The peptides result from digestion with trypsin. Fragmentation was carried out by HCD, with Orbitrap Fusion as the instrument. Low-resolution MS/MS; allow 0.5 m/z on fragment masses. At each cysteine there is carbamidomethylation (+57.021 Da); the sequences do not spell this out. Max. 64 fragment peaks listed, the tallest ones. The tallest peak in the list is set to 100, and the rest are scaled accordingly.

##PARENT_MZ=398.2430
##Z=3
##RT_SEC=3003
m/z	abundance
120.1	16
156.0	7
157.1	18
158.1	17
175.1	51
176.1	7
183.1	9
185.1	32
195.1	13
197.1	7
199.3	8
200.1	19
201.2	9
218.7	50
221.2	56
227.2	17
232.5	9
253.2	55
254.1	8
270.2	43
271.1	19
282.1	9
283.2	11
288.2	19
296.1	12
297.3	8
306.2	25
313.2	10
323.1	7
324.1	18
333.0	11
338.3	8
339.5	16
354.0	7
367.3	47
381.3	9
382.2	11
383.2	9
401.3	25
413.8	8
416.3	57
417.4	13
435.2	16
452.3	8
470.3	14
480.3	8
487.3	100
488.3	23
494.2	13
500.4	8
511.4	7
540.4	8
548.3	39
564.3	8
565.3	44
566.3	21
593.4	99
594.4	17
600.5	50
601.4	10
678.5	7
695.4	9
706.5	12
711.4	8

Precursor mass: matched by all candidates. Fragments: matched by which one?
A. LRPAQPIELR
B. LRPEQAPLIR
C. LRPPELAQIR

C, LRPPELAQIR. Matched fragment ions of the b and y series: 9 for A, 9 for B and 14 for C.

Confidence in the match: confident, 99%
Fragment assignments: 157.1 = y1-H2O+; 175.1 = y1+; 253.2 = b2-NH3+; 270.2 = b2+; 288.2 = y2+; 354.0 = b6++; 367.3 = b3+; 413.8 = y7++; 416.3 = y3+; 417.4 = y3+ M+1; 470.3 = y4-NH3+; 487.3 = y4+; 488.3 = y4+ M+1; 540.4 = y9++; 593.4 = b5+; 594.4 = b5+ M+1; 600.5 = y5+; 601.4 = y5+ M+1; 706.5 = b6+